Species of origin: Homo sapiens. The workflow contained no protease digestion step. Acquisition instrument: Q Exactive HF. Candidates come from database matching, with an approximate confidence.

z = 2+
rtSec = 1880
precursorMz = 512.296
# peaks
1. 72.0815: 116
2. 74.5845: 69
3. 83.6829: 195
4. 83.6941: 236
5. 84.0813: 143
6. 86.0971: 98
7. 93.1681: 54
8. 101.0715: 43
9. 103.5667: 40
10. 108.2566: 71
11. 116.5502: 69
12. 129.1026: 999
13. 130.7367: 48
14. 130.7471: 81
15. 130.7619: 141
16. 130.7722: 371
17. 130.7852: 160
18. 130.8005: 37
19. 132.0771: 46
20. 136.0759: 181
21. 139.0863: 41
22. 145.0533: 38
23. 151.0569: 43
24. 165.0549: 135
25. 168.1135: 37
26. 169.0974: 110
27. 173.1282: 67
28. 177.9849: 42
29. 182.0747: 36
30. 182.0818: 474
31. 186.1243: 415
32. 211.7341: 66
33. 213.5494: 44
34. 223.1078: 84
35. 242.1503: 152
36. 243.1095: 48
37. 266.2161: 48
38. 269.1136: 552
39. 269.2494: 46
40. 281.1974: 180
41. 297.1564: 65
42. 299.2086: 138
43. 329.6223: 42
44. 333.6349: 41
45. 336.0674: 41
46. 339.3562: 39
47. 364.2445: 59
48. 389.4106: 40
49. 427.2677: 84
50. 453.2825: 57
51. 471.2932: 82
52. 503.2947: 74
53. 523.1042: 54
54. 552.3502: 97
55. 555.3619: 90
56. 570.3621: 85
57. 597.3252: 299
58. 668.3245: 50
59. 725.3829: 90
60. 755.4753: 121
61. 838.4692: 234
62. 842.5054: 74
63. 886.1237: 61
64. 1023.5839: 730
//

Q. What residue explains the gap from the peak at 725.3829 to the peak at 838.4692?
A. The spacing of 113.0863 matches leucine or isoleucine (L/I), whose residue mass is 113.0841.

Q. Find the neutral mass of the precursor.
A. 1022.577 Da, where the mass equals 2 times (m/z − 1.00728).

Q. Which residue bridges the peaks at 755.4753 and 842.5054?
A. Subtraction gives 87.0301, which matches the residue mass of serine (S) (87.0320).

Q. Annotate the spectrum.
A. imm V 72.0815; imm K-NH3 84.0813; imm L/I 86.0971; imm Q 101.0715; imm Y 136.0759; b2-H2O 168.1135; b2-NH3 169.0974; y1 182.0818; b2 186.1243; y2 269.1136; b3-H2O 281.1974; b3 299.2086; b4 427.2677; int(LQKT) 471.2932; precursor-H2O^2 503.2947; b5 555.3619; y5 597.3252; y6 725.3829; b7 755.4753; y7 838.4692; b8 842.5054; precursor 1023.5839

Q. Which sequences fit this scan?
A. {"GKLQKTVSY": "99%"}

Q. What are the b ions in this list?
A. b2, b3, b4, b5, b7 and b8.

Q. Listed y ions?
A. y1, y2, y5, y6 and y7.